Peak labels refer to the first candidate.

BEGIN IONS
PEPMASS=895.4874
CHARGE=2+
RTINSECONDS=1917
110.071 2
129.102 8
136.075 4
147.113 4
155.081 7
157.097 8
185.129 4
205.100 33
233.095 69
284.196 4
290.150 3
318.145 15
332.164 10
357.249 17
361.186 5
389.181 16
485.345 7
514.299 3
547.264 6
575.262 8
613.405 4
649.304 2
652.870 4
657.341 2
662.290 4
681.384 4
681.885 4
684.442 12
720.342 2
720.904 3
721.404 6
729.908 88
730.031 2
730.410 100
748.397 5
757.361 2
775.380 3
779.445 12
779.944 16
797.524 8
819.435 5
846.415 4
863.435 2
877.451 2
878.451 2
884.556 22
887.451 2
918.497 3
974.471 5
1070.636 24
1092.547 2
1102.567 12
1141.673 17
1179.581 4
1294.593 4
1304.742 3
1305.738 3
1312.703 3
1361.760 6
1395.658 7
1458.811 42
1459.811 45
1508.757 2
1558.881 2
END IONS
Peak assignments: 147.11 -> y1, 357.25 -> y3, 485.35 -> y4, 613.41 -> y5, 684.44 -> y6, 797.52 -> y7, 884.56 -> y8, 1070.64 -> y9, 1141.67 -> y10, 1304.74 -> y11, 652.87 -> y11++, 1361.76 -> y12, 681.38 -> y12++, 1458.81 -> y13, 729.91 -> y13++, 779.45 -> y14++, 233.10 -> b2, 332.16 -> b3, 649.30 -> b6, 720.34 -> b7, 129.10 -> y1-H2O, 720.90 -> y13-H2O++, 205.10 -> a2, 155.08 -> internal PG, 185.13 -> internal LA, 318.15 -> internal PGY, 389.18 -> internal PGYA, 575.26 -> internal PGYAW, 662.29 -> internal PGYAWS, 136.08 -> imm. Y, 681.89 -> y12++ 13C, 730.41 -> y13++ 13C, 779.94 -> y14++ 13C, 1305.74 -> y11 13C, 1459.81 -> y13 13C
Assignment: TMVPGYAWSLAQKPLK
ID confidence: 0.99
Modifications: none; Calculated mass: 1788.9597 Da; Error: +0.3 ppm; Intensity explained: 85%; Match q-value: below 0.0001; From protein: DUF374 domain-containing protein (Amuc_1640, B2UM16); Protein positions: 64-79; Taxon: Akkermansia muciniphila; Order not shown by the fragments: T1-M2, P14-L15

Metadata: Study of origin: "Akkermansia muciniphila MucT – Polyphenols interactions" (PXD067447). Species: Akkermansia muciniphila ATCC BAA-835. Experimental condition: strain: MucT (ATCC BAA-835); material: cells; medium: basal medium; treatment: vehicle control; time: 21 h. The protease here was trypsin. The instrument in this experiment was Orbitrap Exploris 480; ions were fragmented by HCD.